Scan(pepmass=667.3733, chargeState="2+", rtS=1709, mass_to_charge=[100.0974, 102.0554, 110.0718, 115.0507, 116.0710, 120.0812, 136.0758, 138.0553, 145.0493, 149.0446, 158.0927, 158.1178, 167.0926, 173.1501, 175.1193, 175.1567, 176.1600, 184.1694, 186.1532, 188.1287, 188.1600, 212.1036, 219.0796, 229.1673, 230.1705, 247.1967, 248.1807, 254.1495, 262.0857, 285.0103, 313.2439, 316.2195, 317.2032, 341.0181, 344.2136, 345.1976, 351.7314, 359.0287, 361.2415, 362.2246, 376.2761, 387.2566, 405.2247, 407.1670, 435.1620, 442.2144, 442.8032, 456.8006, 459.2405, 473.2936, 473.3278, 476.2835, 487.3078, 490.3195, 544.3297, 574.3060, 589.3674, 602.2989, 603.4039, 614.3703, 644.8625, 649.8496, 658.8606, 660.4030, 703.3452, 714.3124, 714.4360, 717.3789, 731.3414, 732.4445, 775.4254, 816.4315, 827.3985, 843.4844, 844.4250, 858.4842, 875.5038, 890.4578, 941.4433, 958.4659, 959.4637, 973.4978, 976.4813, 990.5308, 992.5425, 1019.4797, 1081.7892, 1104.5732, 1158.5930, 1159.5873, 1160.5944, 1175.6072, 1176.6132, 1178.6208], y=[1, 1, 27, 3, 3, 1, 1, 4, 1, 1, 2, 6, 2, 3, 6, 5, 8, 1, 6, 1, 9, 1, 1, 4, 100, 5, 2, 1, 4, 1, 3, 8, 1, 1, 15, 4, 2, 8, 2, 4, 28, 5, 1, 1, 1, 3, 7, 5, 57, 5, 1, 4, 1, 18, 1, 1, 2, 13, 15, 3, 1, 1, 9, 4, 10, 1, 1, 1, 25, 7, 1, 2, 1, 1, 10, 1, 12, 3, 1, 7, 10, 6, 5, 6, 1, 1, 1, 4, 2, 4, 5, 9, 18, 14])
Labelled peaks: 376.2761 [y1], 490.3195 [y2], 603.4039 [y3], 732.4445 [y4], 875.5038 [y5], 990.5308 [y6], 344.2136 [b1], 459.2405 [b2], 602.2989 [b3], 731.3414 [b4], 844.4250 [b5], 958.4659 [b6], 473.2936 [y2-NH3], 714.4360 [y4-H2O], 858.4842 [y5-NH3], 973.4978 [y6-NH3], 442.2144 [b2-NH3], 714.3124 [b4-NH3], 827.3985 [b5-NH3], 941.4433 [b6-NH3], 316.2195 [a1], 574.3060 [a3], 703.3452 [a4], 816.4315 [a5], 658.8606 [precursor-NH3++], 102.0554 [Imm-E], 230.1705 [cleaved tag]
Best candidate: [TMT6plex]-NDE[Methyl]ELNK[TMT6plex] - strong
Modified residues: a TMT 6/10/11-plex tag on the N-terminus, methylation on E3 and a TMT 6/10/11-plex tag on K7
Formula: C51[13C]8H98N12[15N]2O20
Calculated mass: 1332.7291 Da
Precursor error: +2.2 ppm
Share of listed intensity explained: 59%
Bonds covered: 6 of 6
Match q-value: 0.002
Measured neutral mass: 1332.732 Da

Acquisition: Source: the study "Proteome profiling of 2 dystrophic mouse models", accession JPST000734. Species: Mus musculus. Conditions of this sample: strain: C57BL/6 background; material: tibialis anterior muscle; health: mixed: healthy and Duchenne muscular dystrophy models; time: 80 weeks of age; multiplexed genotypes: wild type, mdx, mdx52 (3 mice each); fraction: IEF fraction 38. The protease here was trypsin. Mass spectrometer Q Exactive, fragmentation HCD.